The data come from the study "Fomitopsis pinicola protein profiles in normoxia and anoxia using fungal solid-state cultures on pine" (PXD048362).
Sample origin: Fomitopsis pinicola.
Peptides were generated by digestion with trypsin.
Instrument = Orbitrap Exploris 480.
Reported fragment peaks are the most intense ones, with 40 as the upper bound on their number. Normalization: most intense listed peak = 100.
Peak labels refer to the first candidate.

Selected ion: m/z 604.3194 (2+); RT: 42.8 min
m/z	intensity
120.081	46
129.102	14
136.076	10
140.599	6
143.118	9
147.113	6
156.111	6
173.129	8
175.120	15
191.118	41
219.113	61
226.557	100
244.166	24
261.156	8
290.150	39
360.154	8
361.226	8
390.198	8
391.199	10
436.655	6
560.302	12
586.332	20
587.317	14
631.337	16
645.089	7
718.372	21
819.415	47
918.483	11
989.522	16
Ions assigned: 147.113 y1+ +K; 261.156 y3+ +GG; 390.198 y4+ +E; 560.302 y6+ +GI; 631.337 y7+ +A; 718.372 y8+ +S; 819.415 y9+ +T; 918.483 y10+ +V; 989.522 y11+ +A; 219.113 b2+ +AF; 290.150 b3+ +A; 129.102 y1-H2O+; 191.118 a2+; 120.081 imm(F)
What it could be:
1. AFAVTSAGIEGGK (prob. 99%)
PTMs: none | Elemental formula: C53H86N14O18 | Calculated monoisotopic mass: 1206.6245 Da | Bonds covered: 9 of 12 | Residues the ladder does not order: A1-F2, G8-I9